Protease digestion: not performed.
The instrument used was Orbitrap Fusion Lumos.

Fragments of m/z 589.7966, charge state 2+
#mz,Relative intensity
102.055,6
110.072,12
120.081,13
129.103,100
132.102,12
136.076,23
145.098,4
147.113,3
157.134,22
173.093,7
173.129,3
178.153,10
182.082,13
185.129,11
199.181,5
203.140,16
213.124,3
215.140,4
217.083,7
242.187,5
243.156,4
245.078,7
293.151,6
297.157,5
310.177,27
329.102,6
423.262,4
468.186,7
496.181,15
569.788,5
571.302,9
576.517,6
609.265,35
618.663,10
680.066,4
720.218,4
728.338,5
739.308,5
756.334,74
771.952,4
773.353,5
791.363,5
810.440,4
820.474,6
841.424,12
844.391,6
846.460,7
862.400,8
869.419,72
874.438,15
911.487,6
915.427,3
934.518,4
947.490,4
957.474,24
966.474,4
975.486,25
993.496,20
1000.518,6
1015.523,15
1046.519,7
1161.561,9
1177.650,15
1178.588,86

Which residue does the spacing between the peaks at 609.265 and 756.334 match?
The match is phenylalanine (F): gap 147.069, residue mass 147.068.

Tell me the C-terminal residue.
Y = tyrosine.

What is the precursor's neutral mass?
The m/z less the proton mass (1.00728), all multiplied by 2, is 1177.579 Da.

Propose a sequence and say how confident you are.
DENHLFIKY
Reliability: 99%
Alternatives: none

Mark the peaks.
Imm-E: 102.055
Imm-H: 110.072
Imm-F: 120.081
Imm-Y: 136.076
y1: 182.082
a2: 217.083
b2: 245.078
y2-NH3: 293.151
y2: 310.177
y3: 423.262
a4: 468.186
b4: 496.181
b5: 609.265
a6: 728.338
b6-NH3: 739.308
b6: 756.334
y6: 820.474
a7: 841.424
b7: 869.419
y7: 934.518
precursor: 1178.588

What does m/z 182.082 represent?
At m/z 182.082: y1, corresponding to the last residue (Y), charge 1+.

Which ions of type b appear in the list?
b2, b4, b5, b6 and b7.